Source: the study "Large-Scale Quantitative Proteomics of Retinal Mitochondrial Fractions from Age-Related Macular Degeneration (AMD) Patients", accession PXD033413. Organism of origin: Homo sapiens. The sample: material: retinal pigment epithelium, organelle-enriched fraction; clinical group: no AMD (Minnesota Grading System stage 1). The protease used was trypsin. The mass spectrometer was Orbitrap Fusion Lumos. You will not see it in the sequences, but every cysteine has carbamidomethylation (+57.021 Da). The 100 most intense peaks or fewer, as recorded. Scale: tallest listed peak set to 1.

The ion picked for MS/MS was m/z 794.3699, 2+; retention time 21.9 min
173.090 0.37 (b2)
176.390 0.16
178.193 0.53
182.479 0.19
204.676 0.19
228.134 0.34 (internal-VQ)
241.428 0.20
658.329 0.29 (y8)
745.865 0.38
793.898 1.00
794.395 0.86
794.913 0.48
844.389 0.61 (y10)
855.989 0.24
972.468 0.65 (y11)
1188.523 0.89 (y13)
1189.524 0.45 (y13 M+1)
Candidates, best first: {"TAVQSEQGEAGGGGSPR": 0.90}
Formula: C62H102N22O27 | Theoretical neutral mass: 1586.7285 Da | Backbone bonds with an ion: 5 of 16 | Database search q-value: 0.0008 | From protein: Potassium voltage-gated channel subfamily KQT member 4 (KCNQ4, P56696) | Termini: one end was not made by the enzyme